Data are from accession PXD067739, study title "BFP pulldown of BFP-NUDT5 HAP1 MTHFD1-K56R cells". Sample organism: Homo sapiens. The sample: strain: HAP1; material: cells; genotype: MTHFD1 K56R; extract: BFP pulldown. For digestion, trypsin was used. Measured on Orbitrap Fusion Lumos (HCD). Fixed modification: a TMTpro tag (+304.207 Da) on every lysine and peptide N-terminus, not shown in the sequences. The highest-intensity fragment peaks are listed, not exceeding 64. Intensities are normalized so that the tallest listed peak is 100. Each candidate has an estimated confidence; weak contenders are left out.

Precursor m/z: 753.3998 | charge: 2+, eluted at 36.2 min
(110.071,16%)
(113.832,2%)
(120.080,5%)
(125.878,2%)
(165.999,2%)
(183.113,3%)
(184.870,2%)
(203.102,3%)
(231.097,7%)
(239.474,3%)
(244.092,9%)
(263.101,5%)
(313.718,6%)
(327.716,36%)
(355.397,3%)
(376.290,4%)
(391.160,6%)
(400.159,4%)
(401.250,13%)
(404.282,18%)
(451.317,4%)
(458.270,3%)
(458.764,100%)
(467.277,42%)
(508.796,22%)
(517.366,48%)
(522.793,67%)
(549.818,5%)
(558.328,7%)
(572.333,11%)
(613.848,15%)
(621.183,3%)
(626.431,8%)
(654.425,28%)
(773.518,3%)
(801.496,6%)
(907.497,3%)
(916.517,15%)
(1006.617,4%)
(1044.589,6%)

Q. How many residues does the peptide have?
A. 10 residues.

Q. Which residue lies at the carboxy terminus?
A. Asparagine [N].

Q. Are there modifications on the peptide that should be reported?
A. The answer is no.

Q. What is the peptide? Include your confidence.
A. {"VLHFDQVTEN": "99%"}

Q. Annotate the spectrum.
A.
- b5++, 458.764
- b6++, 522.793
- b2, 517.366
- b3, 654.425
- b1, 404.282
- imm. H, 110.071
- b5, 916.517
- b8-H2O++, 613.848
- b7++, 572.333
- y2-H2O, 244.092
- a3, 626.431
- internal TE, 231.097
- internal FDQ, 391.160
- b4, 801.496
- b6, 1044.589
- internal FD, 263.101
- imm. F, 120.080
- internal HFD, 400.159
- a1, 376.290
- internal TE-CO, 203.102

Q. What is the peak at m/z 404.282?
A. The signal at m/z 404.282 is annotated b1: the first residue (V), charge 1+.